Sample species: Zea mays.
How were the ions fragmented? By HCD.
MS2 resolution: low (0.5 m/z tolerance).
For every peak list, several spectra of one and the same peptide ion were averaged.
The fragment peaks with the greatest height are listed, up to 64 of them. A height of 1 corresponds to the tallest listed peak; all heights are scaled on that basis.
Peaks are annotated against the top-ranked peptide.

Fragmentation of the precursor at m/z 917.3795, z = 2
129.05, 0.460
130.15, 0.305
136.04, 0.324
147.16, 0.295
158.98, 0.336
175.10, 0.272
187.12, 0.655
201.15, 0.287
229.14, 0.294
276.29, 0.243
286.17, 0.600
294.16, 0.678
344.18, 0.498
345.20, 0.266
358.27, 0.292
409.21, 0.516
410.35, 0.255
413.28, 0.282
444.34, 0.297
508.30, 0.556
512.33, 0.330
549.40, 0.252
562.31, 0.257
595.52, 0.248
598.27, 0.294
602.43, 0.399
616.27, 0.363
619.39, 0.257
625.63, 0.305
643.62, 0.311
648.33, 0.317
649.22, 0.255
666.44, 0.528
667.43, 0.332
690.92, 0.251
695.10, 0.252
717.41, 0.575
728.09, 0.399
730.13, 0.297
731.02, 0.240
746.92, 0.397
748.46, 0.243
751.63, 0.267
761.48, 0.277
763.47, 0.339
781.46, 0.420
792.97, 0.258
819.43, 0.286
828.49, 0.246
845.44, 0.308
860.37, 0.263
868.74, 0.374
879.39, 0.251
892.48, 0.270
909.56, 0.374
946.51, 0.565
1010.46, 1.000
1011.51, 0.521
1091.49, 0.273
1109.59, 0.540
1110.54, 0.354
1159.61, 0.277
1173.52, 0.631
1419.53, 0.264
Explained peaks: 147.16 is y1, 294.16 is y2, 409.21 is y3, 508.30 is y4, 666.44 is y6, 781.46 is y7, 909.56 is y8, 1010.46 is y9, 1173.52 is y10, 1419.53 is y12, 187.12 is b2, 286.17 is b3, 129.05 is y1-H2O, 892.48 is y8-NH3, 512.33 is b5-H2O, 158.98 is a2, 136.04 is immonium Y, 1011.51 is y9 13C
Leading candidate: GEVEDMYTQDGTVDM(ox)K
Est. probability: 0.99
Chemical formula: C74H116N18O32S2
Calculated monoisotopic mass: 1832.7444 Da
Bond coverage: 12 of 15